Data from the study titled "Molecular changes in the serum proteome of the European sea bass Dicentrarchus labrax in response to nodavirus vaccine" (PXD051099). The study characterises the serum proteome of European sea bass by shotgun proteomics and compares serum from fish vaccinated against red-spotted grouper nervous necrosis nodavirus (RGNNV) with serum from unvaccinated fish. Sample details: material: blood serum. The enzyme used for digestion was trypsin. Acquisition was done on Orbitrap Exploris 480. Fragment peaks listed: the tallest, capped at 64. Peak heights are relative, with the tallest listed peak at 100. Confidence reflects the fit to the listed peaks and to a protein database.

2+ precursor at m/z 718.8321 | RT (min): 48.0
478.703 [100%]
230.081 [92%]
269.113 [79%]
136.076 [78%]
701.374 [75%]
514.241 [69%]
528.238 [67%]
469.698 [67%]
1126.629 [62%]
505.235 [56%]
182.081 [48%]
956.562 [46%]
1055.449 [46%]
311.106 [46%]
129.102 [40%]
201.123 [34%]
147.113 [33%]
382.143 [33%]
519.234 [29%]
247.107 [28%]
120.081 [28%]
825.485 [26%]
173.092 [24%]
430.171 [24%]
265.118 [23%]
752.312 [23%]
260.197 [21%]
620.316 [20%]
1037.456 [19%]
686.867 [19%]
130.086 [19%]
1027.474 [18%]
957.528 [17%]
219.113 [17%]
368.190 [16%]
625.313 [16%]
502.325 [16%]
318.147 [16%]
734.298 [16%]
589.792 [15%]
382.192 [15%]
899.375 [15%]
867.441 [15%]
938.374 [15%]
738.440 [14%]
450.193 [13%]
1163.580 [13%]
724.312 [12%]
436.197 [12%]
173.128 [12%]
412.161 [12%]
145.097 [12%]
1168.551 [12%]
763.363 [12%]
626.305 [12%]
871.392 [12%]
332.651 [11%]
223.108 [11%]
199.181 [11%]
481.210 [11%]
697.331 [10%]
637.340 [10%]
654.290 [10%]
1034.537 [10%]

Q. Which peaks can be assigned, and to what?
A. imm(F) (120.081), imm(Y) (136.076), int(IS-CO) (173.128), y1 (182.081), int(IS) (201.123), a2 (265.118), y2 (269.113), y3 (382.192), b3-H2O (412.161), b3 (430.171), b7²⁺ (450.193), b8-H2O²⁺ (469.698), b8²⁺ (478.703), b9-H2O²⁺ (519.234), b9²⁺ (528.238), a6 (724.312), b6-H2O (734.298), b6 (752.312), b7 (899.375), b9-H2O (1037.456), b10 (1168.551)

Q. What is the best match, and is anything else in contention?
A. {"EYHQGHFGVISY": "99%"}

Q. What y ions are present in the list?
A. y1, y2 and y3.

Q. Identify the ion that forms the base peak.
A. The signal at m/z 478.703 corresponds to b8²⁺, namely the first 8 residues (EYHQGHFG), charge 2+.

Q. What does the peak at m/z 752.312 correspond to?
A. m/z 752.312 is due to b6, that is, the first 6 residues (EYHQGH), charge 1+.